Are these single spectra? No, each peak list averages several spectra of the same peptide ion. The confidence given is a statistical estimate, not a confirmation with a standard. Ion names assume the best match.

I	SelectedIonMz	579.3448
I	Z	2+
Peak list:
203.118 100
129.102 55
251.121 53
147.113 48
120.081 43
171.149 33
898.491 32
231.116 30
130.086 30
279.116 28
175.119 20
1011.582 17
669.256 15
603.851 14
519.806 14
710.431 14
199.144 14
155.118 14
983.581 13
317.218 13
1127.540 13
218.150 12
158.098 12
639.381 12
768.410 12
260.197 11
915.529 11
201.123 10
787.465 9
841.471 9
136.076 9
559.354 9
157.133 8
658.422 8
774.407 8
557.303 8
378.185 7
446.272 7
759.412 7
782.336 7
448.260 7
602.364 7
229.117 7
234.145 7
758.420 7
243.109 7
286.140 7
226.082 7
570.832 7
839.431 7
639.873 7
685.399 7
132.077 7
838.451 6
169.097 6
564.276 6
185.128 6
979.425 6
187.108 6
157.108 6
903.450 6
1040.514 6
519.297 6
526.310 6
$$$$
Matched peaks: {"y1-H2O": 129.10, "y1": 147.11, "b8": 898.49, "y1-NH3": 130.09, "b9": 1011.58, "b6": 710.43, "a9": 983.58, "y3": 317.22, "y2": 260.20, "b7": 841.47, "y4": 448.26, "p-NH3(2+)": 570.83, "y5": 519.30, "b4": 526.31}
Ranking: {"RQLQIAMGLK": "very high"}
PTMs: none; Molecular formula: C50H92N16O13S; Taxon: Escherichia coli; Order not fixed by the main ion series: R1-Q4

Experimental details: The sample comes from Escherichia coli. The data were collected using HCD fragmentation.